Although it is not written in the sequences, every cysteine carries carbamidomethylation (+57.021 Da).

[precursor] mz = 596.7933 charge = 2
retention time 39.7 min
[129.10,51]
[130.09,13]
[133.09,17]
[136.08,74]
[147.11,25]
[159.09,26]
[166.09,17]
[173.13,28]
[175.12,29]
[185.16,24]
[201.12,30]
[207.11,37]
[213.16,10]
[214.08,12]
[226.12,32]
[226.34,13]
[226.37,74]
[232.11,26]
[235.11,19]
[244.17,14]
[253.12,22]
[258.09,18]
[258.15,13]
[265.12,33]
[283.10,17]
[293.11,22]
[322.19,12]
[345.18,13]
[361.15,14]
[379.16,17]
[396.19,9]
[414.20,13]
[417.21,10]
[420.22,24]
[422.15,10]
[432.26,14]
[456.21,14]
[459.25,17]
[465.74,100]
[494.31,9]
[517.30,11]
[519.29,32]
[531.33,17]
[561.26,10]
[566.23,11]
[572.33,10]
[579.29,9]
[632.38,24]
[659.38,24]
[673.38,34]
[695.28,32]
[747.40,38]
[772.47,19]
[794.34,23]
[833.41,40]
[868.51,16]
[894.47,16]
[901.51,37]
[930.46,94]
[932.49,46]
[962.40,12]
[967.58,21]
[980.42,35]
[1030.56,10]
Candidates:
#1 LVWVECGSSR 90%
#2 GGFPCTLHFR at M+1 5%
Different peptides fit this precursor.
Modified residues: only the fixed ones | Chemical formula: C51H81N15O16S | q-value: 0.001 | From protein: Caspase recruitment domain-containing protein 10 (CARD10, Q9BWT7) | Neutral mass: 1191.572 Da | Residues the ladder does not order: L1-V2, C6-S9
Peaks accounted for (first sequence):
159.09 immonium W
175.12 y1
185.16 a2
213.16 b2
566.23 y5
695.28 y6
794.34 y7
962.40 y8-18
980.42 y8
Probable co-eluting peptide: YEELQVTVGR (2+), giving b2 293.11, b3 422.15, y6 659.38, y7 772.47, y8 901.51, y9 1030.56

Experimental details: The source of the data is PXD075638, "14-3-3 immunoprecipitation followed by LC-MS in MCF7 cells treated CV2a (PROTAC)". The sample was obtained from Homo sapiens. The sample: strain: MCF7; material: cells; extract: pan-14-3-3 immunoprecipitation. The proteins were cleaved with trypsin. Fragmentation: HCD; instrument: Orbitrap Exploris 480.